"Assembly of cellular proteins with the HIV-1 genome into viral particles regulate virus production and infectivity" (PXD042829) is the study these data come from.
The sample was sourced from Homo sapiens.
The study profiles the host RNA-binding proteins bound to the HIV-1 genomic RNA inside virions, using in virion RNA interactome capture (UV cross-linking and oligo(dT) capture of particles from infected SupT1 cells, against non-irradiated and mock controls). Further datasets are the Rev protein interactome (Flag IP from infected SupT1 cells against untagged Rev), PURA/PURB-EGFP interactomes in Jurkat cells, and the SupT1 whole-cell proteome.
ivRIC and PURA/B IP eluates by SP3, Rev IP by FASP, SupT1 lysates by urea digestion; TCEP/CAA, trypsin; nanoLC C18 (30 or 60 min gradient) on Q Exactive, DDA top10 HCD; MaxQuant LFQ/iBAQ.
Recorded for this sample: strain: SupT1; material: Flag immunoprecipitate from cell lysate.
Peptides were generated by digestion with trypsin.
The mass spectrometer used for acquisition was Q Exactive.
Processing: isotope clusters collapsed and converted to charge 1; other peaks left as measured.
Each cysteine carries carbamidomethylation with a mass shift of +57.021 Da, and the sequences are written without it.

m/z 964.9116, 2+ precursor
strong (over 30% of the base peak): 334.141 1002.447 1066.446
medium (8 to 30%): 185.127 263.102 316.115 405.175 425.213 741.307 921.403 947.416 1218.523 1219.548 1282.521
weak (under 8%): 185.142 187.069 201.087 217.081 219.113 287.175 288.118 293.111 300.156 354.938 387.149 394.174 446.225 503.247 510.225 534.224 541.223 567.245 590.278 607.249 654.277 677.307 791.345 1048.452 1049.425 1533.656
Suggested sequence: IAFDAESEPNNSSGSM(ox)EK (90%)
Modified residues: oxidation on M16 | Formula: C78H121N21O34S | Calculated mass: 1927.8106 Da | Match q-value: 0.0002 | Measured neutral mass: 1927.809 Da | Order taken from the database: I1-A2, F3-E6, S7-E8, P9-N11, S15-K18
Marked peaks: 510.225 [y4], 567.245 [y5], 654.277 [y6], 741.307 [y7], 1066.446 [y10], 1282.521 [y12], 185.127 [b2], 446.225 [y4-64], 503.247 [y5-64], 590.278 [y6-64], 677.307 [y7-64], 1002.447 [y10-64], 1049.425 [y10-17], 1218.523 [y12-64], 288.118 [internal AES], 316.115 [internal DAE], 334.141 [internal AFD], 405.175 [internal AFDA]